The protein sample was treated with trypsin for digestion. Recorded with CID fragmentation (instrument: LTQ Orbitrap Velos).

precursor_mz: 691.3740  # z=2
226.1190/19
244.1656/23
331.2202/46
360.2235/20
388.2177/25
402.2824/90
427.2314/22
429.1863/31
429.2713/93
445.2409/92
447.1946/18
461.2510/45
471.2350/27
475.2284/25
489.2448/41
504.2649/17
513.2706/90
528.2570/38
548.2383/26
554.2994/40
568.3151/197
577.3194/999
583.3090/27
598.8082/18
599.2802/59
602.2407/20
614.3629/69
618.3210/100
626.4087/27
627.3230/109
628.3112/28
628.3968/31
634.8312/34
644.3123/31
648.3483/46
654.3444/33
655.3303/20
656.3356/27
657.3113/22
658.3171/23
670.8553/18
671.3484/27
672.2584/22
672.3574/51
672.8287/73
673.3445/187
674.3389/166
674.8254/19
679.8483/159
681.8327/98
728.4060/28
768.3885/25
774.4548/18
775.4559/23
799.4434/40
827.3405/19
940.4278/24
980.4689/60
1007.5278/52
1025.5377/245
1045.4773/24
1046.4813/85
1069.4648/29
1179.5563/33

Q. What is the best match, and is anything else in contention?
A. {"IDKPEANPDRVK": 0.99}

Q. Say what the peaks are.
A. 402.2824 = y3 | 614.3629 = y5 | 728.4060 = y6 | 799.4434 = y7 | 1025.5377 = y9 | 513.2706 = y9^2+ | 577.3194 = y10^2+ | 634.8312 = y11^2+ | 583.3090 = b5 | 654.3444 = b6 | 768.3885 = b7 | 980.4689 = b9 | 618.3210 = b11^2+ | 1007.5278 = y9-H2O | 504.2649 = y9-H2O^2+ | 568.3151 = y10-H2O^2+

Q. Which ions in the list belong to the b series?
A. b5, b6, b7, b9 and b11.